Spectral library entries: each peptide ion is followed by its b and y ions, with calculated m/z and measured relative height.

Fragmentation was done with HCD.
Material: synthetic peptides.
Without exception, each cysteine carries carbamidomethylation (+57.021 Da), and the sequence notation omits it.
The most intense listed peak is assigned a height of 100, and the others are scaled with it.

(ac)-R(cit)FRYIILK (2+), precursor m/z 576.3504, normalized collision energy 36
147.11 100 y1
260.20 54 y2
373.28 5 y3
503.27 35 b3
666.34 65 b4
779.42 100 b5
892.50 71 b6
1005.59 21 b7

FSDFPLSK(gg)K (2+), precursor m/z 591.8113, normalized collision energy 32
147.11 4 y1
235.11 19 b2
343.71 11 y5(2+)
350.13 40 b3
389.25 9 y2
417.25 3 y6(2+)
476.28 22 y3
497.20 3 b4
589.37 12 y4
686.42 100 y5
833.49 18 y6
948.51 21 y7
1035.55 13 y8

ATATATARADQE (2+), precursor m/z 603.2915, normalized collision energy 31
148.06 10 y1
173.09 55 b2
244.13 7 b3
276.12 7 y2
345.18 20 b4
391.15 2 y3
395.69 1 y7(2+)
416.21 7 b5
431.21 2 y8(2+)
462.18 2 y4
481.73 3 y9(2+)
517.26 4 b6
529.76 2 b11(2+)
567.77 1 y11(2+)
618.28 15 y5
689.32 39 y6
744.40 8 b8
790.37 100 y7
815.44 7 b9
861.41 83 y8
930.46 16 b10
962.45 70 y9
1033.49 51 y10
1058.52 5 b11
1134.54 2 y11

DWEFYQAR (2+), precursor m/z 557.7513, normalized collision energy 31
175.12 7 y1
246.16 8 y2
302.11 39 b2
374.21 13 y3
431.16 11 b3
537.28 35 y4
684.35 76 y5
813.39 100 y6

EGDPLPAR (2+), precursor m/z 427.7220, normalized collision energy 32
175.12 13 y1
246.16 3 y2
277.18 13 y5(2+)
302.10 1 b3
343.21 100 y3
456.29 13 y4
553.35 63 y5
668.37 2 y6
725.39 2 y7

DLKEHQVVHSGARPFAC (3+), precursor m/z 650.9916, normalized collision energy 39
179.05 68 y1
229.12 13 b2
250.09 15 y2
312.16 3 b5(2+)
357.21 3 b3
376.19 28 b6(2+)
397.15 3 y3
425.72 4 b7(2+)
486.26 13 b4
494.21 24 y4
501.73 17 y9(2+)
543.79 1 b9(2+)
551.27 3 y10(2+)
587.30 3 b10(2+)
623.31 21 b5
650.31 7 y5
664.83 3 y12(2+)
733.36 10 y13(2+)
751.37 10 b6
778.37 40 y7
797.88 5 y14(2+)
850.44 10 b7
851.44 3 b15(2+)
861.93 3 y15(2+)
865.40 100 y8
949.51 5 b8
1002.46 57 y9
1101.53 27 y10
1200.59 18 y11
1328.65 8 y12

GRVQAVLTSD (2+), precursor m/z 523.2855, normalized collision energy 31
134.04 16 y1
214.13 2 b2
221.08 78 y2
256.65 5 b5(2+)
306.18 10 b6(2+)
313.20 2 b3
322.12 20 y3
362.73 4 b7(2+)
413.25 10 b8(2+)
435.21 4 y4
441.26 7 b4
512.29 29 b5
611.36 93 b6
724.45 100 b7
825.49 49 b8
912.53 4 b9

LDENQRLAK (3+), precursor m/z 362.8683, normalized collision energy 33
147.11 100 y1
218.15 33 y2
229.12 13 b2
331.23 13 y3
365.22 17 y6(2+)
429.74 10 y7(2+)
435.23 5 b7(2+)
487.26 31 y8(2+)
487.34 21 y4
615.39 42 y5
729.44 72 y6
756.36 24 b6
869.45 15 b7

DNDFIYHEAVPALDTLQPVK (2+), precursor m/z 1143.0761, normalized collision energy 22
343.23 36 y3
492.17 12 b4
605.26 17 b5
685.42 15 y6
768.32 10 b6
800.45 10 y7
840.95 23 y15(2+)
851.39 7 b15(2+)
897.49 13 y16(2+)
905.38 20 b7
971.03 22 y17(2+)
1034.42 17 b8
1070.02 7 b19(2+)
1081.63 100 y10
1085.56 33 y19(2+)
1105.46 17 b9
1180.69 18 y11
1204.53 90 b10
1251.73 23 y12
1380.77 16 y13
1517.83 19 y14
1600.73 7 b14
1680.90 11 y15
1942.92 21 b17

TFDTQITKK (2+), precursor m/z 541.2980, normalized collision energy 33
147.11 15 y1
249.12 19 b2
275.21 10 y2
359.73 3 y6(2+)
364.15 10 b3
376.26 20 y3
417.24 5 y7(2+)
465.20 2 b4
489.34 11 y4
490.77 19 y8(2+)
593.26 2 b5
617.40 7 y5
718.45 30 y6
833.47 100 y7
980.54 11 y8

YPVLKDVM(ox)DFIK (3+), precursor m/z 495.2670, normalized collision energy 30
147.11 33 y1
260.20 9 y2
261.12 13 b2
360.19 3 b3
407.27 11 y3
506.26 33 y8(2+)
522.29 9 y4
539.27 3 b9(2+)
562.80 66 y9(2+)
612.34 59 y10(2+)
660.87 100 y11(2+)
669.33 9 y5
768.40 7 y6
883.42 29 y7
1011.52 20 y8
1124.60 11 y9

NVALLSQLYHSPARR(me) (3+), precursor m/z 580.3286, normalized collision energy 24
214.12 15 b2
285.16 8 b3
398.24 4 b4
571.31 2 y9(2+)
614.83 14 y10(2+)
671.37 22 y11(2+)
727.91 27 y12(2+)
763.43 100 y13(2+)
812.97 1 y14(2+)

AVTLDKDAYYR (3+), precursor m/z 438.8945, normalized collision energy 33
171.11 47 b2
175.12 27 y1
272.16 3 b3
338.18 22 y2
408.21 27 y6(2+)
465.72 40 y7(2+)
501.25 28 y3
522.26 29 y8(2+)
572.28 83 y4
572.79 63 y9(2+)
622.32 3 y10(2+)
687.31 100 y5
743.39 2 b7
815.40 47 y6
930.43 99 y7
1043.52 6 y8

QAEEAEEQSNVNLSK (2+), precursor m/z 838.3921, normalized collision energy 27
147.11 14 y1
200.10 38 b2
234.14 56 y2
329.15 38 b3
347.23 28 y3
458.19 22 b4
461.27 67 y4
529.23 18 b5
560.34 20 y5
609.80 3 y11(2+)
658.27 18 b6
674.38 23 y6
738.84 9 y13(2+)
761.42 80 y7
787.31 11 b7
889.47 60 y8
915.37 10 b8
1018.52 97 y9
1116.44 3 b10
1147.56 100 y10
1215.51 10 b11
1218.60 78 y11
1347.64 49 y12
1442.64 8 b13
1476.68 38 y13
1529.67 2 b14
1547.72 7 y14